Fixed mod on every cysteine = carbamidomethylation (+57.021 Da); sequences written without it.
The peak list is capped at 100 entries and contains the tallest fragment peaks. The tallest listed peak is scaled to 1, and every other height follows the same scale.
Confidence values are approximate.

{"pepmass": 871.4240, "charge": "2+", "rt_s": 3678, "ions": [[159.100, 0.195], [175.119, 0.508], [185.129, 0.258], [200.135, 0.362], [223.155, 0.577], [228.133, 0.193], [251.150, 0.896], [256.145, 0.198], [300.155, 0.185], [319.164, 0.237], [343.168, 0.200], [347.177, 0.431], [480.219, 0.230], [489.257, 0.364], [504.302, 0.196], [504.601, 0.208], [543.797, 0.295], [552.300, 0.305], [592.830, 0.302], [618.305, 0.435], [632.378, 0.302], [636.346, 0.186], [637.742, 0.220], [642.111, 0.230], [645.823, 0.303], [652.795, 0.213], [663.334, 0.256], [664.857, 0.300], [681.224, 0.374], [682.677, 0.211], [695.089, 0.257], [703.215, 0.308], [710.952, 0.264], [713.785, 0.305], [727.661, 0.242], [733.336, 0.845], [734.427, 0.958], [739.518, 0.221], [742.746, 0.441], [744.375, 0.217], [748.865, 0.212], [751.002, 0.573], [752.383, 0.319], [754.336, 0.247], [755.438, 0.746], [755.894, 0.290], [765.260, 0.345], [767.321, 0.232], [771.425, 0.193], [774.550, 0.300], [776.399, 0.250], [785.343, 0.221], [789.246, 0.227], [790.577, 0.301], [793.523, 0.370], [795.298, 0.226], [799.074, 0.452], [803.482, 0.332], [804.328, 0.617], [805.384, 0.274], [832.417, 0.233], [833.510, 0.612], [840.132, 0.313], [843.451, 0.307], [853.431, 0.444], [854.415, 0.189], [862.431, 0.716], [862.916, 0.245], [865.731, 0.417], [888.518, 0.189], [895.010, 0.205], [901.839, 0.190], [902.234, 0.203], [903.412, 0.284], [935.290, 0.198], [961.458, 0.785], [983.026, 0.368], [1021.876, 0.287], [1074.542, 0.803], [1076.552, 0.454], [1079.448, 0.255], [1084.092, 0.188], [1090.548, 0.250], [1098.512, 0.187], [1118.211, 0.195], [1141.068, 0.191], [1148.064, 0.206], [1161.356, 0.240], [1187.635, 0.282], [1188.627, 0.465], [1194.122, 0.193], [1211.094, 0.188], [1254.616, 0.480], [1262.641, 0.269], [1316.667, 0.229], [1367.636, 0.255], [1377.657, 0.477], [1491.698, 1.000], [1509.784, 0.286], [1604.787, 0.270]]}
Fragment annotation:
175.119  y1 +R
1076.552  y11
1262.641  y12 +W
1377.657  y13 +D
1491.698  y14 +N
1604.787  y15 +L
251.150  b2 +HL
480.219  b4 +ND
347.177  b3-H2O
223.155  a2
862.431  precursor-H2O++
862.916  precursor-NH3++
Top candidate: HLNDWNEVAAFVGGGR, 90%
Mods: none | Formula: C77H112N24O23 | Precursor mass error: +0.1 ppm | Matched intensity: 18% | Cleavages seen: 6 of 15 | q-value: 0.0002 | Protein: SWIRM domain-containing protein (TGME49_286920, S8FBF5) | Species: Toxoplasma gondii | Observed mass: 1740.833 Da

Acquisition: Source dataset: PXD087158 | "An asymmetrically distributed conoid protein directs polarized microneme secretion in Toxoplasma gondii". The origin of the sample is Toxoplasma gondii ME49. Experimental condition: extract: streptavidin enrichment of biotinylated proteins, in-gel tryptic digest. Proteins were digested with trypsin.